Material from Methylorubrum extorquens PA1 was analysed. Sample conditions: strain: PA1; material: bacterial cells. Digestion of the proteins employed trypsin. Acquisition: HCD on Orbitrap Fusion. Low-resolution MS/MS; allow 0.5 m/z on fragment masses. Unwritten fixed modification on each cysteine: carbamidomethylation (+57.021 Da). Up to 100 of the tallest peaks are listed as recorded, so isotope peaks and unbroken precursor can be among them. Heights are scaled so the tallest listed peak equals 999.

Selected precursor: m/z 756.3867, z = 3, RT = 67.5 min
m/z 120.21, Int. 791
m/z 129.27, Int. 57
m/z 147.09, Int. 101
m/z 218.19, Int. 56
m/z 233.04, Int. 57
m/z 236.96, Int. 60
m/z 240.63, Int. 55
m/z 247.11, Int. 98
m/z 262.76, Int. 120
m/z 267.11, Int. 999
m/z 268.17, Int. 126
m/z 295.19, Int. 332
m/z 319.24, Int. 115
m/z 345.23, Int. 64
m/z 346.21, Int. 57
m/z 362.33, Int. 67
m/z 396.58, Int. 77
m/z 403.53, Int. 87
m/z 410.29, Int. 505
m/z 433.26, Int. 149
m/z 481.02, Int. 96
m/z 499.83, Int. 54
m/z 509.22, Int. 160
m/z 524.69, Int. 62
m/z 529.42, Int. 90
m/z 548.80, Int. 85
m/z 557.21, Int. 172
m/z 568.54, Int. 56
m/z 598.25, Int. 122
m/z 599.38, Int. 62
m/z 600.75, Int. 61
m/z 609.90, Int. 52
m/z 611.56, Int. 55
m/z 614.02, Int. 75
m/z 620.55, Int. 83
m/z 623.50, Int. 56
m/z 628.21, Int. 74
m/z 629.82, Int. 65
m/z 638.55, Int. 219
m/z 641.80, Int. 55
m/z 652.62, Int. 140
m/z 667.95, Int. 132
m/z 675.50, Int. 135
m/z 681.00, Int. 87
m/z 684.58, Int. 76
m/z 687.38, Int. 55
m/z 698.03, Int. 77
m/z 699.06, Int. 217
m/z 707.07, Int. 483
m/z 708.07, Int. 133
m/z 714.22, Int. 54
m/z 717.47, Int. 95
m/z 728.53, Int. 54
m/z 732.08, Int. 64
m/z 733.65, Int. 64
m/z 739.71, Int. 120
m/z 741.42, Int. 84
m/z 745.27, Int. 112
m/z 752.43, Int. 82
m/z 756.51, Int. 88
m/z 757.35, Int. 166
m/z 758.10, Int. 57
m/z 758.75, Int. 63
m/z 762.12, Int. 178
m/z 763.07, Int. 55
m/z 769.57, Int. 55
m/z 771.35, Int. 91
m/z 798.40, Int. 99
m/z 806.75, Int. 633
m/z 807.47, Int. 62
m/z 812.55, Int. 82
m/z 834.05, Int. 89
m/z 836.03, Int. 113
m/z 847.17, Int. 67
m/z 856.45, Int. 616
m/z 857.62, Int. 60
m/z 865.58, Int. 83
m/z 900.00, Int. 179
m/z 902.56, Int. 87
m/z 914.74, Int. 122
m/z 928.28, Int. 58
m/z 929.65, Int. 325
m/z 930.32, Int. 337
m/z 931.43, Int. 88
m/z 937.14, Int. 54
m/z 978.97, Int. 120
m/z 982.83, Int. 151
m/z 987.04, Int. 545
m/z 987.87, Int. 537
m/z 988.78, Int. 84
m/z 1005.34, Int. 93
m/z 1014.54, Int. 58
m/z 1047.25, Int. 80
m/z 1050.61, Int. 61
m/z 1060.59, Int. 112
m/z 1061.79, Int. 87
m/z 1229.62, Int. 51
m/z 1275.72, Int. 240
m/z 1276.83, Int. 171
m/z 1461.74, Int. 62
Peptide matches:
1. FFDFVAQHPEAIHMVTHLK [99%]
Mods: none
Chemical formula: C107H155N27O26S
Precursor mass error: +1.1 ppm
Explained intensity: 48%
Bonds covered: 13 of 18
From protein: Catalase (katA, A0A1S1NVM4)
Position in protein: 168-186
Taxon: Methylorubrum extorquens
Measured neutral mass: 2266.138 Da
Matched peaks:
y1: 147.09
y6: 728.53
y7: 865.58
y7^2: 433.26
y11: 1275.72
y11^2: 638.55
y12^2: 707.07
y13^2: 771.35
y14^2: 806.75
y15^2: 856.45
y16^2: 929.65
y17^2: 987.04
y18^2: 1060.59
b2: 295.19
b3: 410.29
b4: 557.21
b10^2: 609.90
b14^2: 836.03
y12-18^2: 698.03
a2: 267.11
F immonium: 120.21
y11+i: 1276.83